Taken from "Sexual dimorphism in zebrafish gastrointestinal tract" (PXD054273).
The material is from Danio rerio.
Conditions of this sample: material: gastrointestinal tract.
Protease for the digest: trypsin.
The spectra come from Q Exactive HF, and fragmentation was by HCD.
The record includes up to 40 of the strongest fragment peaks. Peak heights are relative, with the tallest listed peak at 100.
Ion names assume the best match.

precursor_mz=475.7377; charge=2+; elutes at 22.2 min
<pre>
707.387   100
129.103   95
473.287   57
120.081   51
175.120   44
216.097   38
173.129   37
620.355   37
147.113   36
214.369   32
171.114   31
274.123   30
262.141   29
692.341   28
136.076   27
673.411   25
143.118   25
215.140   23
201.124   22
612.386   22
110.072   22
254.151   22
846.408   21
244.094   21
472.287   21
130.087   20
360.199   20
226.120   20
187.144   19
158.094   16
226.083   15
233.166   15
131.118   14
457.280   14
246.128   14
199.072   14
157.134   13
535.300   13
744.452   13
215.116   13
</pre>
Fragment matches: 175.120 y1 +R; 360.199 y3 +NA; 473.287 y4 +L; 620.355 y5 +F; 707.387 y6 +S; 244.094 b2 +NE; 158.094 y1-NH3; 226.083 b2-H2O; 216.097 a2; 120.081 imm F
Suggested sequence: NESFLNAR
Conf.: high
Close rivals: n/a
Mods: none
Calculated mass: 949.4617 Da
Precursor error: -0.9 ppm
Explained intensity: 35%
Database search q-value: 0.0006
From protein: Uncharacterized protein isoform X1 (zgc:136872, A0AC58HNJ4)
Protein positions: 459-466